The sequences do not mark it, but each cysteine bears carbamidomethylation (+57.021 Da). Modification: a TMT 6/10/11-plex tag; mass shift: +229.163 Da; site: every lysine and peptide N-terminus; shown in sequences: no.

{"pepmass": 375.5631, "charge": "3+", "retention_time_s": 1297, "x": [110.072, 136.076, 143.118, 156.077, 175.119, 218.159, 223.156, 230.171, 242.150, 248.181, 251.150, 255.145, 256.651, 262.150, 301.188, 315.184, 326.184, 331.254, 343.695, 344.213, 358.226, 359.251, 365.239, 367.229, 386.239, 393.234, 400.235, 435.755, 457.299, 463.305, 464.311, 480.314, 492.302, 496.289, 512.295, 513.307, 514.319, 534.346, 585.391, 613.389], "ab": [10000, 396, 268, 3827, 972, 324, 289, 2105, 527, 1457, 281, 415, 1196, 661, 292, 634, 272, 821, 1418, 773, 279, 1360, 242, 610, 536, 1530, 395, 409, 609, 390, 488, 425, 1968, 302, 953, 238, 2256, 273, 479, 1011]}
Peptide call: NLGVHISR, 0.99
Formula: C46[13C]4H86N15[15N]O13
Calculated mass: 1123.6665 Da
Intensity explained: 52%
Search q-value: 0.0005
Observed mass: 1123.667 Da
Peak labels:
175.119,y1
262.150,y2
512.295,y4
256.651,y4^2
344.213,b1
457.299,b2
514.319,b3
613.389,b4
326.184,y6-NH3^2
585.391,a4
223.156,internal-HI-CO
251.150,internal-HI
110.072,imm(H)
230.171,cleaved tag

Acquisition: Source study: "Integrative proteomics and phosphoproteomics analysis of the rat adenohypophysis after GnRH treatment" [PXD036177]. In terms of species, the sample is from Rattus norvegicus. Recorded for this sample: material: adenohypophysis; multiplexed conditions: negative control and GnRH (gonadorelin) treated. The digest was prepared with trypsin. Peptides were fragmented with HCD and the spectra were recorded on Q Exactive HF.